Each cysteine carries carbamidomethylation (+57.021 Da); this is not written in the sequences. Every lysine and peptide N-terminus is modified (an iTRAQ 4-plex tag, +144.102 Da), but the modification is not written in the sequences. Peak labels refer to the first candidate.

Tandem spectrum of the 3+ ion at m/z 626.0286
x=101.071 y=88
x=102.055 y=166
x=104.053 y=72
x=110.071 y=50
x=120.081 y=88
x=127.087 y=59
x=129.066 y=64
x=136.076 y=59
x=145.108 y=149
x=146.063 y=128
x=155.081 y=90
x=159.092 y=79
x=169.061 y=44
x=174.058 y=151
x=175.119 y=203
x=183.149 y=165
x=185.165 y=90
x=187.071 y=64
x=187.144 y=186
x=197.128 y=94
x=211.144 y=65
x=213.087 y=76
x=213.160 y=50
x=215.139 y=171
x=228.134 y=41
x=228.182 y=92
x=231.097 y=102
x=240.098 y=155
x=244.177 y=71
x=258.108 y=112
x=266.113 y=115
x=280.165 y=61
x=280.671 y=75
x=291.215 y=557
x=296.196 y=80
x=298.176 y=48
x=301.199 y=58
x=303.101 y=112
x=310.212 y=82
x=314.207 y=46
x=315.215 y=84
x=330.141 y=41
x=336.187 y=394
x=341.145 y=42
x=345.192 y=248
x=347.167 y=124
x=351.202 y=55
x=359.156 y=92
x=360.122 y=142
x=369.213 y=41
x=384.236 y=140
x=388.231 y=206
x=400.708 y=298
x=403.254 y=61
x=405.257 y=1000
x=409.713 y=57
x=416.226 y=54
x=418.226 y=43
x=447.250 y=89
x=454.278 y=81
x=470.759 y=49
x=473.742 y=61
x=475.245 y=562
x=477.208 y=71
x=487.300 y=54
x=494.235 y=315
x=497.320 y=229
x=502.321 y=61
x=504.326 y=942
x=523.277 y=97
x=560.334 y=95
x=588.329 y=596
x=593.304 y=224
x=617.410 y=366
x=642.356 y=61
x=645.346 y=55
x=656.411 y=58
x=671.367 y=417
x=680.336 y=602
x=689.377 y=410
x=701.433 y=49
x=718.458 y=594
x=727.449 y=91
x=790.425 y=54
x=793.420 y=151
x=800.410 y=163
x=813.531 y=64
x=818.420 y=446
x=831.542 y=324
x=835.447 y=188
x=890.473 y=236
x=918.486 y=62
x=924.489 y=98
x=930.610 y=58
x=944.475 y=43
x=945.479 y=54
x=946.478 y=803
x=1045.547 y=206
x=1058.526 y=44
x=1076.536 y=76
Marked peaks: 291.215 = y1 +K, 405.257 = y2 +N, 504.326 = y3 +V, 617.410 = y4 +L, 718.458 = y5 +T, 831.542 = y6 +L, 930.610 = y7 +V, 244.177 = b1 +V, 315.215 = b2 +A, 475.245 = b3 +C, 588.329 = b4 +I, 689.377 = b5 +T, 818.420 = b6 +E, 946.478 = b7 +Q, 1045.547 = b8 +V, 388.231 = y2-NH3, 487.300 = y3-NH3, 813.531 = y6-H2O, 671.367 = b5-H2O, 800.410 = b6-H2O, 447.250 = a3, 560.334 = a4, 790.425 = a6, 918.486 = a7, 185.165 = int VL-CO, 187.144 = int IT-CO, 197.128 = int IT-H2O, 213.087 = int TE-H2O, 213.160 = int VL, 215.139 = int IT, 228.134 = int QV, 231.097 = int TE, 240.098 = int EQ-H2O, 258.108 = int EQ, 296.196 = int VLT-H2O, 314.207 = int VLT, 341.145 = int TEQ-H2O, 359.156 = int TEQ, 101.071 = immonium Q, 102.055 = immonium E, 145.108 = cleaved tag
Peptide: VACITEQVLTLVNK
Chance of being right: 99%
Other possibilities: none close
Formula: C77[13C]6H146N20[15N]2O24S
Theoretical neutral mass: 1875.0743 Da
Precursor mass error: -5.5 ppm
Explained intensity: 60%
Bonds covered: 13 of 13
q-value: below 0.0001
Order taken from the database: none

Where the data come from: Organism of origin: Mus musculus. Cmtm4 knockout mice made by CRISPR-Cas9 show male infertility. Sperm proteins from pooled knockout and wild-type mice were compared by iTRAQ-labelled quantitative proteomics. Experimental condition: material: sperm; itraq mix: Cmtm4 knockout and wild type. Protein digestion was performed with trypsin. Note that the instrument was Q Exactive.